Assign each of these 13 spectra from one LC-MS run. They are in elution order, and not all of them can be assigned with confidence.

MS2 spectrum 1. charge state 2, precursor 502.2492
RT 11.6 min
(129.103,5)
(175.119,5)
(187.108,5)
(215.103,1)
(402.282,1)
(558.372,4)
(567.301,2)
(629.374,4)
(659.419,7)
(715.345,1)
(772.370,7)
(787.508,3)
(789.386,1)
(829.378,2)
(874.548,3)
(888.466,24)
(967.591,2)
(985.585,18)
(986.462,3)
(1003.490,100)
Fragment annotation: 175.119 -> y1 +R | 888.466 -> y8 | 215.103 -> b2 +DV | 829.378 -> b8 | 715.345 -> y6-NH3 | 772.370 -> y7-NH3 | 187.108 -> a2 | 1003.490 -> prec
Likeliest peptide: DVGGQRSER
Est. probability: 80%

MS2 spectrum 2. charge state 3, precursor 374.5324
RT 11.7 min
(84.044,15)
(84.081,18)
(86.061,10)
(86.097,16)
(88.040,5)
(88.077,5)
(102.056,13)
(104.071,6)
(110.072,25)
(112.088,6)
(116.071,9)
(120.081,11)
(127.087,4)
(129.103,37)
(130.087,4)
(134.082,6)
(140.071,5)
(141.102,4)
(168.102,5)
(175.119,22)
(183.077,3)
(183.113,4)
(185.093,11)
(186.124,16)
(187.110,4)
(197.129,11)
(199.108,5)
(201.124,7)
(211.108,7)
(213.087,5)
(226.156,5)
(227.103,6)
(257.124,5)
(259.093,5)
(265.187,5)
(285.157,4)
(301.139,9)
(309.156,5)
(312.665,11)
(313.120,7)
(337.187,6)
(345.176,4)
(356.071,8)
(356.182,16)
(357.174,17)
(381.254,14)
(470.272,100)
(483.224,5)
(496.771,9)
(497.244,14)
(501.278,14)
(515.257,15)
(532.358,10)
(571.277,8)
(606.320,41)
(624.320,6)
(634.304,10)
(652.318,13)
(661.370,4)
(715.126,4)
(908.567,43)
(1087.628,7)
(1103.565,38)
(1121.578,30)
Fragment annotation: 175.119 -> y1 +R | 187.110 -> y3++ +PT | 470.272 -> y4 +P | 496.771 -> y8++ | 515.257 -> b4 | 652.318 -> b5 +H | 213.087 -> b2-H2O | 497.244 -> b4-H2O | 634.304 -> b5-H2O | 102.056 -> a1 | 624.320 -> a5 | 1121.578 -> prec | 84.044 -> imm. E-H2O | 110.072 -> imm. H | 112.088 -> imm. R-NH3
Likeliest peptide: ETQRHPPTR
Est. probability: 80%

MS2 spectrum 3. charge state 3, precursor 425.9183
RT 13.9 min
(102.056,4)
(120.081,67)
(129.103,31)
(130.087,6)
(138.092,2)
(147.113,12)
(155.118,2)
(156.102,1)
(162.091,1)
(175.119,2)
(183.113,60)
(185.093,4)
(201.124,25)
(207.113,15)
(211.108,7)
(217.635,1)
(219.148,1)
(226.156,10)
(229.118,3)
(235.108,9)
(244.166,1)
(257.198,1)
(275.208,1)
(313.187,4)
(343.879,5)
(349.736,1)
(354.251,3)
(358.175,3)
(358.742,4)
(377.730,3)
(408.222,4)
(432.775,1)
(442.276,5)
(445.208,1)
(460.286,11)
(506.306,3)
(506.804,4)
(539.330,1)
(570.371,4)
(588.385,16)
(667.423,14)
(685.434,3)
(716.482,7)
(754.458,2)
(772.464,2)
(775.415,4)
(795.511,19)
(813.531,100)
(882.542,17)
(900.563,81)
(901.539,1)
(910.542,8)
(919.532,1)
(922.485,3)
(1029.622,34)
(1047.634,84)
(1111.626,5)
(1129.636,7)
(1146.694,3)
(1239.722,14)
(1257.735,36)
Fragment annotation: no ion series assigned
Likeliest peptide: no reliable match

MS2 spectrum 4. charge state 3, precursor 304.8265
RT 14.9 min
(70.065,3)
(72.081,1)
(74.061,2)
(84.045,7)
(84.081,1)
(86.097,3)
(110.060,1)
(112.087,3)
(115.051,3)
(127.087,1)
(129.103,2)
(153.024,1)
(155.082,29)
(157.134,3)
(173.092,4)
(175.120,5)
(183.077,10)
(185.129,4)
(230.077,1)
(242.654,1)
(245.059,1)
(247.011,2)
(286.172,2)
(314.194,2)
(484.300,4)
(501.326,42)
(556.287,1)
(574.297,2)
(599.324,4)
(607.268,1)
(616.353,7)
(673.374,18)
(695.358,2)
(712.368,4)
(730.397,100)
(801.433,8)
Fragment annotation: no ion series assigned
Likeliest peptide: no reliable match

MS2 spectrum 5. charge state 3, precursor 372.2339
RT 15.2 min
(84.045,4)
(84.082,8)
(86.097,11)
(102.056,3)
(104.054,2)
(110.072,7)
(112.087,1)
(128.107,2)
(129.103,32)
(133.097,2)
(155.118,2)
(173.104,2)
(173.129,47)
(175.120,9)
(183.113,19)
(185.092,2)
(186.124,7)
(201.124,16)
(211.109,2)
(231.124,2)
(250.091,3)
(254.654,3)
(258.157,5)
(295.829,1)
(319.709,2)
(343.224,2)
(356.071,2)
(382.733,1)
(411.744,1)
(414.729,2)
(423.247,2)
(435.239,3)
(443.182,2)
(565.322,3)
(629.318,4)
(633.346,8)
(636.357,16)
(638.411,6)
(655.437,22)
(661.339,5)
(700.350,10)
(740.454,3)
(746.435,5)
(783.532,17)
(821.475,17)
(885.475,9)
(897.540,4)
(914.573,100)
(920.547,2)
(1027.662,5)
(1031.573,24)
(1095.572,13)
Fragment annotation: 175.120 -> y1 +R | 655.437 -> y5 | 783.532 -> y6 +K | 914.573 -> y7 +M | 1027.662 -> y8 +I | 343.224 -> y8+++ | 201.124 -> b2 +SI | 638.411 -> y5-NH3 | 319.709 -> y5-NH3++ | 897.540 -> y7-NH3 | 183.113 -> b2-H2O | 173.129 -> a2 | 84.082 -> imm. K-NH3 | 86.097 -> imm. L/I | 104.054 -> imm. M | 112.087 -> imm. R-NH3
Likeliest peptide: SIMKPVRKR
Est. probability: 85%
Theoretical neutral mass: 1113.6805 Da; Precursor error: -0.5 ppm; Backbone bonds with an ion: 5 of 8; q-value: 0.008; Source protein: E3 ubiquitin-protein ligase UBR4 (UBR4, Q5T4S7)

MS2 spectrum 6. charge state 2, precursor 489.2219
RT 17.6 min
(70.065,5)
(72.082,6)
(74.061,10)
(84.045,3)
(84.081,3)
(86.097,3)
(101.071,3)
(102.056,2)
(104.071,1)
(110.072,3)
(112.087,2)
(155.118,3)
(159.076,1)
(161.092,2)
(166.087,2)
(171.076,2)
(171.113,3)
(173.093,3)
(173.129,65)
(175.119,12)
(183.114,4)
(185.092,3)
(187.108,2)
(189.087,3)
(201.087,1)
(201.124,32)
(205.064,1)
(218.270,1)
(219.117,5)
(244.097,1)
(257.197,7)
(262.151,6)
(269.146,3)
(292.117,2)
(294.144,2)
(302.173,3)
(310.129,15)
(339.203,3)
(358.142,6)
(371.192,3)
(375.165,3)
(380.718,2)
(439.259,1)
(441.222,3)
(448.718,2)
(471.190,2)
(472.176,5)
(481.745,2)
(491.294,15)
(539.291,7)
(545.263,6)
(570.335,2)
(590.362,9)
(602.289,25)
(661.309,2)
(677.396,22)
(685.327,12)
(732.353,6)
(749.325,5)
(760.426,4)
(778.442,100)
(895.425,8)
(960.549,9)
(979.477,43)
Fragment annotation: 175.119 -> y1 +R | 262.151 -> y2 +S | 545.263 -> y5 +GPE | 602.289 -> y6 +G | 749.325 -> y7 +M[Oxidation] | 375.165 -> y7++ | 685.327 -> y7-CH4SO | 358.142 -> b3-H2O | 102.056 -> a1 | 201.124 -> a2 | 70.065 -> imm. P | 72.082 -> imm. V | 84.045 -> imm. E-H2O | 112.087 -> imm. R-NH3
Likeliest peptide: EVM[Oxidation]GGPESR
Est. probability: 75%
Probably co-isolated: TVTSVSTKR, charge 2, m/z 489.78; its peaks: 302.173 -> b3 | 491.294 -> y4 | 590.362 -> y5 | 677.396 -> y6 | 778.442 -> y7

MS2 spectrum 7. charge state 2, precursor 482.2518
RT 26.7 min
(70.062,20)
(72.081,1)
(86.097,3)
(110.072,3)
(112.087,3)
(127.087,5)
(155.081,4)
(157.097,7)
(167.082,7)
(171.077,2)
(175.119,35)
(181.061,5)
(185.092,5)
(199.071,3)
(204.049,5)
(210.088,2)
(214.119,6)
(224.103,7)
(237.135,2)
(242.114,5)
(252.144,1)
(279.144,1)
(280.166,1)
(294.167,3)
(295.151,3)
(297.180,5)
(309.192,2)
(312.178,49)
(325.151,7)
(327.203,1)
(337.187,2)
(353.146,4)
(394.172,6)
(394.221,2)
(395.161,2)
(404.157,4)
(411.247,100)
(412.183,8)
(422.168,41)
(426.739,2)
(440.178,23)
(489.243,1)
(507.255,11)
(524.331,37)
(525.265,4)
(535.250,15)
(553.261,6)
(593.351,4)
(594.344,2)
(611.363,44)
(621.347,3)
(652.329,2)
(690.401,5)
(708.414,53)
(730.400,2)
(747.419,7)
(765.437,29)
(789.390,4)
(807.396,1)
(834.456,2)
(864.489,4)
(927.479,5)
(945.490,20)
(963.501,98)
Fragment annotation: no ion series assigned
Likeliest peptide: unassigned

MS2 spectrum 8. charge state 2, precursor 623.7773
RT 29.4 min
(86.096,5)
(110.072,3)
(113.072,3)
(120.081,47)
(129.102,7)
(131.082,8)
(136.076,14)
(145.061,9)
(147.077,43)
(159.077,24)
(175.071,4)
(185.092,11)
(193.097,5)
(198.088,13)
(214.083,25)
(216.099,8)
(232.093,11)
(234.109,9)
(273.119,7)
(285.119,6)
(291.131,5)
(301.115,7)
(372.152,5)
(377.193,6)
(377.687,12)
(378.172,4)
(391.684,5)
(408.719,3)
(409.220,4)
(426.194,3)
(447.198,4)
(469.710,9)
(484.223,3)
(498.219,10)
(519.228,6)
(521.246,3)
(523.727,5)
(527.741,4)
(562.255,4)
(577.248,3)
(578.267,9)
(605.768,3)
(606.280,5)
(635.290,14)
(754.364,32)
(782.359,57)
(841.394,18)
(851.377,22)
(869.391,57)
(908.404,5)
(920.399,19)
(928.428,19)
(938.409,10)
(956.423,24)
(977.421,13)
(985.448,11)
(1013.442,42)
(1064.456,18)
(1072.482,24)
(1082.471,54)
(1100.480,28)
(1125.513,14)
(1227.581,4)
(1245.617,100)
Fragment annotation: no ion series assigned
Likeliest peptide: no confident match

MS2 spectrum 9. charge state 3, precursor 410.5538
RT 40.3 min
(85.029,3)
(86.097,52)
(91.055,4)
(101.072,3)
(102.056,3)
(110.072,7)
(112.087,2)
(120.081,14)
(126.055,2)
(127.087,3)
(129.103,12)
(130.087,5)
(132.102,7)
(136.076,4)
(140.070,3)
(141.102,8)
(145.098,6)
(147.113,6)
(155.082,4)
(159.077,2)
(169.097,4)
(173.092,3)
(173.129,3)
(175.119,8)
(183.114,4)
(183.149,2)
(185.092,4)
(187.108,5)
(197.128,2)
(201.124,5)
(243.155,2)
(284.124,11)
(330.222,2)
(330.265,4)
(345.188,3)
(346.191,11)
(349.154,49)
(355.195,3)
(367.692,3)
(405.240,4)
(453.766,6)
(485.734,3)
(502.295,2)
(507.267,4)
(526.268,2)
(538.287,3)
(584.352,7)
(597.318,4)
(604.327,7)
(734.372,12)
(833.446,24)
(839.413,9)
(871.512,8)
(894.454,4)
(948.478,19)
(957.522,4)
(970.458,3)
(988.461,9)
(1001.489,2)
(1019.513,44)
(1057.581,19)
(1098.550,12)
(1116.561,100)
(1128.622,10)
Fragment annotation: 147.113 -> y1 +K | 597.318 -> y4 +RYM | 734.372 -> y5 +H | 367.692 -> y5++ | 833.446 -> y6 +V | 948.478 -> y7 +D | 1019.513 -> y8 +A | 1116.561 -> y9 +P | 129.103 -> y1-H2O | 130.087 -> y1-NH3 | 1098.550 -> y9-H2O | 183.149 -> a2 | 141.102 -> int PA-CO | 169.097 -> int PA | 284.124 -> int PAD | 86.097 -> imm. L/I | 110.072 -> imm. H | 112.087 -> imm. R-NH3 | 136.076 -> imm. Y
Likeliest peptide: LPADVHRYMK
Est. probability: 98%
Theoretical neutral mass: 1228.6387 Da; Precursor error: +0.7 ppm; Backbone bonds with an ion: 7 of 9; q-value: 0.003; Source protein: Lipid scramblase CLPTM1L (CLPTM1L, Q96KA5)

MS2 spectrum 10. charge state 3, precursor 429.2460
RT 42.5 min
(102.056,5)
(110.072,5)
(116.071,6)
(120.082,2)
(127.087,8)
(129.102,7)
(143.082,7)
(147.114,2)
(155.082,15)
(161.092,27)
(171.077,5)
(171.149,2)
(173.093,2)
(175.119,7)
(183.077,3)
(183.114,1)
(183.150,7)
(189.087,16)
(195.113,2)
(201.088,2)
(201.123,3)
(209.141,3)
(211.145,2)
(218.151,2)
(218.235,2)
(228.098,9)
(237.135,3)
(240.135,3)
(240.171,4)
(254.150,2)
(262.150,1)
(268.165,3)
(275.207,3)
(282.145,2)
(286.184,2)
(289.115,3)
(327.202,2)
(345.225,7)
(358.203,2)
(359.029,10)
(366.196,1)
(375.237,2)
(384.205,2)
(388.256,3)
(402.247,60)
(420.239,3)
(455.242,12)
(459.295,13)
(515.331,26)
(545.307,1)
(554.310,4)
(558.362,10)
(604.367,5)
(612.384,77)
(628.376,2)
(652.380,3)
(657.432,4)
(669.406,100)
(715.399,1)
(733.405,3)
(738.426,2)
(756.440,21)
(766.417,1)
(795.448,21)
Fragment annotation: no ion series assigned
Likeliest peptide: no reliable match
A peptide near this m/z would explain some peaks: HVFAVESIEKK, charge 3, m/z 429.58; its peaks: 147.114 -> y1 | 237.135 -> b2 | 275.207 -> y2 | 384.205 -> b3 | 455.242 -> b4 | 554.310 -> b5 | 604.367 -> y5 | 733.405 -> y6

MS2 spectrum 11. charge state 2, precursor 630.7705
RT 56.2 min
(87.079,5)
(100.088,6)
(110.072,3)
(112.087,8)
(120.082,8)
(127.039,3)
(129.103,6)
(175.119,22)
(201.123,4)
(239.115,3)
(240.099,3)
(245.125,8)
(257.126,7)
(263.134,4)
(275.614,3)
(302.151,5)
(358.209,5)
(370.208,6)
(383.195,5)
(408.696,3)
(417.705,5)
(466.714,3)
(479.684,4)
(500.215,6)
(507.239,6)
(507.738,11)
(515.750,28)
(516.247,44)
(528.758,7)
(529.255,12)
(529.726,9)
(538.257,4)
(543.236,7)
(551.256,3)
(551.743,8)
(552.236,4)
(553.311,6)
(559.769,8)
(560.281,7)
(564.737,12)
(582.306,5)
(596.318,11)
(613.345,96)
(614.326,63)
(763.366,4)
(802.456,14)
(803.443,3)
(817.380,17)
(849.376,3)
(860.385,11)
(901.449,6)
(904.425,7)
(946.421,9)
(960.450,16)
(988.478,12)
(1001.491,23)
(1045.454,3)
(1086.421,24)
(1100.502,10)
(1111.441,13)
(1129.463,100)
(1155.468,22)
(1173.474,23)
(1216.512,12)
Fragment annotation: no ion series assigned
Likeliest peptide: not identified

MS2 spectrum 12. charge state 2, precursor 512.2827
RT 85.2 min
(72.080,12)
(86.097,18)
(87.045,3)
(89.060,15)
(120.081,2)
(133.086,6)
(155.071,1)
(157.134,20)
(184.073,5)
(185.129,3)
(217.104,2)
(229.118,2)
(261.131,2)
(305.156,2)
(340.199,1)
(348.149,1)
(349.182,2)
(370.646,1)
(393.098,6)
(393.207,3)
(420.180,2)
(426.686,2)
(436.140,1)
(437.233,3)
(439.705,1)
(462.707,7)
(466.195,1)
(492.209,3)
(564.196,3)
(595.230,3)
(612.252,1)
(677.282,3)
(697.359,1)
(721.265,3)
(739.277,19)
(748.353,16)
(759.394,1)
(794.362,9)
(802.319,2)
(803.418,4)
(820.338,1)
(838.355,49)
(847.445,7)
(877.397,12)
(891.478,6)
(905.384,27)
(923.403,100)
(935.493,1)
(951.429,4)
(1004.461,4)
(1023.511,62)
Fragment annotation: no ion series assigned
Likeliest peptide: no reliable match

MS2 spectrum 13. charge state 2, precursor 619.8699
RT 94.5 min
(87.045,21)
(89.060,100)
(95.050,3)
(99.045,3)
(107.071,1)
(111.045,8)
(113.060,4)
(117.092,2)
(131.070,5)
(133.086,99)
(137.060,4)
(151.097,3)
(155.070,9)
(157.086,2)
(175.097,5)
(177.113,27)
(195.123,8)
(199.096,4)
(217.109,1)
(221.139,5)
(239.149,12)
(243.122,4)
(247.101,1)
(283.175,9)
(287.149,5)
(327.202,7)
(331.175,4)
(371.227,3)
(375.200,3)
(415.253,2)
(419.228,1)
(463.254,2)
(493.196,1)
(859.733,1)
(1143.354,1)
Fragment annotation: no ion series assigned
Likeliest peptide: none found

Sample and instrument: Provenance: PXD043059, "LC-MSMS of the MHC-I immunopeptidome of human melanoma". The sample under study is from Homo sapiens. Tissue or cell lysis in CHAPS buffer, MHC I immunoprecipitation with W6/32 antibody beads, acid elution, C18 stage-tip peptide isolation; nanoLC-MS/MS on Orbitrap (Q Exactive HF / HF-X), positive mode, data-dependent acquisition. Sample conditions: extract: MHC class I immunoprecipitated peptides. Prep note: protease digestion skipped.